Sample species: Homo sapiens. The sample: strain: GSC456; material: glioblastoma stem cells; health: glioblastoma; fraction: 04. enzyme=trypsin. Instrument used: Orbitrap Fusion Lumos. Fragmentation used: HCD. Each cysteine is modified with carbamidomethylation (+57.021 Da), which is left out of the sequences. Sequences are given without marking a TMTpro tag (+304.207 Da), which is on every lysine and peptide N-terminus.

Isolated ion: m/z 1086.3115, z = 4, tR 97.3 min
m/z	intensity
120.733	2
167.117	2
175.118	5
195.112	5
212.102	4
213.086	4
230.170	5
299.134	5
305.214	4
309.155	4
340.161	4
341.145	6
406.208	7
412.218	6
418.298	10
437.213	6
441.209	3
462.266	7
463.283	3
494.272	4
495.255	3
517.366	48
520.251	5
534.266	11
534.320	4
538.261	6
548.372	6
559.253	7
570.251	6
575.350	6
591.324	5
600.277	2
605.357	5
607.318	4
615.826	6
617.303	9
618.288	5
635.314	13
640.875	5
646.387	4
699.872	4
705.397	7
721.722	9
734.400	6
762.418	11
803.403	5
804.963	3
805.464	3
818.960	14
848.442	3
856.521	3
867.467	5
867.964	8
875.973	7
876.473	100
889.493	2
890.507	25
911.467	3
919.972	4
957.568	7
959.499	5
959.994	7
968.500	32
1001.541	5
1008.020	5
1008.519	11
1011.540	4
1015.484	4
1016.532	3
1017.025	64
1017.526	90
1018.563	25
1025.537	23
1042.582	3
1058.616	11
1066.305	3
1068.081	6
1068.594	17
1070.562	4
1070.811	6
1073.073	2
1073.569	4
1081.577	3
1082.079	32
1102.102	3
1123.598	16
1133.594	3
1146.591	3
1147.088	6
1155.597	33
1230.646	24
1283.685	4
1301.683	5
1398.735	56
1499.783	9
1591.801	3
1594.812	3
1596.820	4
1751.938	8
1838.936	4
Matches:
#1 GTAAENKENLDPSNLM[Oxidation]PPPNQTPAPDQPFALSTVR | 0.99
Mods: oxidation on M16; Explained intensity: 73%; Backbone bonds with an ion: 25 of 34; Protein's organism: Homo sapiens; Measured neutral mass: 4341.217 Da
Peak annotations: b11++ 876.473, y19++ iso1 1017.526, y19++ 1017.025, y13+ 1398.735, b16++ 1155.597, b15++ 1082.079, y8+ 890.507, y9+ 1018.563, y11+ 1230.646, b14++ 1025.537, b10++ 818.960, int PPPNQT 635.314, y19-NH3++ 1008.519, int PPPNQ 534.266, b9++ 762.418, y14+ 1499.783, b11+ 1751.938, b11-NH3++ 867.964, b8++ 705.397, b13-NH3++ 959.994, int PPPN 406.208, int PSNLM[Oxidation] 559.253, y4+ 462.266, y11++ 615.826, int PDQ 341.145, y21++ 1147.088, int PPNQ 437.213, int PSNL 412.218, y5+ 575.350, b5+ 734.400, int PPNQT 538.261, b7++ 640.875, y1+ 175.118, y19-H2O++ 1008.020, b11-H2O++ 867.467, int PSN 299.134, b4+ 605.357, int PP 195.112, y9-NH3+ 1001.541, y12+ 1301.683, int PNQ 340.161, y6+ 646.387, int PPN 309.155, b15-NH3++ 1073.569, y13++ 699.872, y11-NH3++ 607.318, y17++ 919.972, y17+ 1838.936, b3+ 534.320, b25-NH3++ 1596.820, int PN 212.102, int DP 213.086, tag ion 305.214, int PNQT 441.209, y17-NH3++ 911.467, b6+ 848.442, y10+ 1133.594, b14-H2O++ 1016.532, b16-H2O++ 1146.591, b2+ 463.283, b15-H2O++ 1073.073, int PP-CO 167.117